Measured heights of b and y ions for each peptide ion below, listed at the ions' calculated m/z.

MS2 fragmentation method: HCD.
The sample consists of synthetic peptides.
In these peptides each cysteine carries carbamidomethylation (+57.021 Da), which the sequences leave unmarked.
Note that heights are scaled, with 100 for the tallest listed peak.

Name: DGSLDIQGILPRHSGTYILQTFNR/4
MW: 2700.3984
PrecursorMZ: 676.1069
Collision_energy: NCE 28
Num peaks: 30
173.0557 24 b(2)
175.1190 9 y(1)
260.0877 48 b(3)
289.1619 9 y(2)
333.1719 10 y(5)^2+
373.1718 7 b(4)
389.7140 13 y(6)^2+
436.2303 27 y(3)
488.1987 10 b(5)
537.2780 86 y(4)
601.2828 4 b(6)
604.3076 6 b(17)^3+
658.3621 13 y(17)^3+
665.3365 100 y(5)
701.0482 14 y(18)^3+
738.7429 10 y(19)^3+
777.0852 39 y(20)^3+
778.4206 50 y(6)
814.7799 32 y(21)^3+
824.4261 12 b(16)^2+
843.7906 12 y(22)^3+
845.4446 20 y(14)^2+
891.5047 13 y(7)
901.9866 16 y(15)^2+
905.9578 36 b(17)^2+
958.5287 11 y(16)^2+
962.4998 41 b(18)^2+
987.0394 31 y(17)^2+
1019.0418 8 b(19)^2+
1051.0687 7 y(18)^2+

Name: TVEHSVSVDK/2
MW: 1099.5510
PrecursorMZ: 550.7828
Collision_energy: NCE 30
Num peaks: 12
147.1128 79 y(1)
201.1234 100 b(2)
262.1397 38 y(2)
327.1663 18 b(6)^2+
386.2034 40 y(7)^2+
448.2402 21 y(4)
450.7247 92 y(8)^2+
500.2589 36 y(9)^2+
634.3406 65 y(6)
771.3995 58 y(7)
900.4421 94 y(8)
954.4527 45 b(9)

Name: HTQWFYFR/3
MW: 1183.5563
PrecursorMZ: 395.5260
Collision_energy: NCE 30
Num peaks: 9
175.1190 31 y(1)
239.1139 28 b(2)
277.1295 2 b(4)^2+
322.1874 36 y(2)
367.1725 17 b(3)
485.2507 100 y(3)
553.2518 14 b(4)
632.3191 29 y(4)
700.3202 2 b(5)

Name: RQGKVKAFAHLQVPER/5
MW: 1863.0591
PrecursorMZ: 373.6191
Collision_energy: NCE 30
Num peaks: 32
175.1190 27 y(1)
201.1108 15 y(3)^2+
235.6453 1 b(4)^2+
256.8328 1 b(7)^3+
285.1795 3 b(5)^2+
304.1616 17 y(2)
305.8556 1 b(8)^3+
349.2270 6 b(6)^2+
375.2209 46 b(10)^3+
384.7456 2 b(7)^2+
401.2143 100 y(3)
412.9156 17 b(11)^3+
439.7458 1 y(7)^2+
455.6018 22 b(12)^3+
458.2798 1 b(8)^2+
470.2834 6 b(4)
475.2643 1 y(8)^2+
488.6246 1 b(13)^3+
493.7983 10 b(9)^2+
500.2827 9 y(4)
527.3071 1 y(14)^3+
562.3278 65 b(10)^2+
569.3518 4 b(5)
584.3171 1 y(10)^2+
618.8698 25 b(11)^2+
628.3413 2 y(5)
682.8991 2 b(12)^2+
697.4468 1 b(6)
741.4254 1 y(6)
768.4839 1 b(7)
915.5523 1 b(8)
986.5894 1 b(9)